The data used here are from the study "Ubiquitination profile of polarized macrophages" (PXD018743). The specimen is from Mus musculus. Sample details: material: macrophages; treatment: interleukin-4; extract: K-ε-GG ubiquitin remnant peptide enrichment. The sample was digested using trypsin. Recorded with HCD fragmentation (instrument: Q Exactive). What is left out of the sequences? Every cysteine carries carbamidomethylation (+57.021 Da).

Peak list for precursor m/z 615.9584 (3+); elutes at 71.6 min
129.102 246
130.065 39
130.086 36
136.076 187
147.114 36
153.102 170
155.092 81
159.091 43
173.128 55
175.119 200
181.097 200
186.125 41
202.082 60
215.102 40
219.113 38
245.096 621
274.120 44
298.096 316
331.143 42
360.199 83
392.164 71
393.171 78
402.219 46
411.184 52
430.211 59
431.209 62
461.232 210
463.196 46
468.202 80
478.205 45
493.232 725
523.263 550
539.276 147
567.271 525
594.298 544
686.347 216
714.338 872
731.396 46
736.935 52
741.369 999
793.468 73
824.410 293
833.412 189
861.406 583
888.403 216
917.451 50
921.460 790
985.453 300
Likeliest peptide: HCLGVFFPM[+15.9949]FAYANR, 99%
Backbone bonds with an ion: 12 of 14; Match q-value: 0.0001; Precursor neutral mass: 1844.853 Da; Stretches of unproven order: H1-C2, A13-N14
Fragment assignments:
129.102 246 none
130.065 39 none
130.086 36 none
136.076 187 imm(Y)
147.114 36 none
153.102 170 none
155.092 81 none
159.091 43 none
173.128 55 none
175.119 200 y1+
181.097 200 none
186.125 41 none
202.082 60 none
215.102 40 none
219.113 38 int FA
245.096 621 int PM[+15.9949]
274.120 44 int CL
298.096 316 b2+
331.143 42 int CLG
360.199 83 y3+
392.164 71 int FPM[+15.9949]
393.171 78 b3-H2O+
402.219 46 none
411.184 52 b3+
430.211 59 int CLGV
431.209 62 b7++
461.232 210 y8-CH4SO++
463.196 46 none
468.202 80 b4+
478.205 45 none
493.232 725 y8++
523.263 550 y4+
539.276 147 a5+
567.271 525 b5+
594.298 544 y5+
686.347 216 a6+
714.338 872 b6+
731.396 46 none
736.935 52 none
741.369 999 y6+
793.468 73 none
824.410 293 y7-CH4SO+
833.412 189 a7+
861.406 583 b7+
888.403 216 y7+
917.451 50 none
921.460 790 y8-CH4SO+
985.453 300 y8+